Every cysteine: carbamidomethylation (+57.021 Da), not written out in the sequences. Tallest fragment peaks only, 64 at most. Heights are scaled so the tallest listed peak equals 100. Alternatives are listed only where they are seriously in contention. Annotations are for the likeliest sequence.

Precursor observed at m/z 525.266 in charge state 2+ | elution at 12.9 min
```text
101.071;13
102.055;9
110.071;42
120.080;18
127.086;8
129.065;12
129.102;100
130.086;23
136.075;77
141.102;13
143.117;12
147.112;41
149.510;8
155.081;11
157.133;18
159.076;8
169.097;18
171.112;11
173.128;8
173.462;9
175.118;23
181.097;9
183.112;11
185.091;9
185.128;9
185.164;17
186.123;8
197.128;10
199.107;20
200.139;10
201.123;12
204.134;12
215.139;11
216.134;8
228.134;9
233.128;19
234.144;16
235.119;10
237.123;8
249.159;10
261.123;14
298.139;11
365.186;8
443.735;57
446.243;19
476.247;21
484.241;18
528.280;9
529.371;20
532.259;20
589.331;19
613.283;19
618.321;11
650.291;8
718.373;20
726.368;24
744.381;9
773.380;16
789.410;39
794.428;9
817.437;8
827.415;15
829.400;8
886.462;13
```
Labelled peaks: immonium Q 101.071, immonium E 102.055, y1-H2O 129.102, y1-NH3 130.086, immonium Y 136.075, y1 147.112, a2 233.128, b2 261.123, int(PAE) 298.139, y9 2+ 443.735, y5 476.247, y6 589.331, y7 718.373, y8 789.410, y9 886.462
Putative peptide: YPAEISGGQK, very strong
Mods: none
Formula: C46H72N12O16
Monoisotopic mass: 1048.5189 Da
Bond coverage: 6 of 9
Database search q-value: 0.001
Neutral mass: 1048.517 Da
Stretches of unproven order: S6-Q9

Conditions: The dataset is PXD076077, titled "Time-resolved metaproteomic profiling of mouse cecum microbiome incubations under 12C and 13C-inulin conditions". Enzyme used for proteolysis: trypsin. Data were collected with HCD fragmentation on Orbitrap Fusion.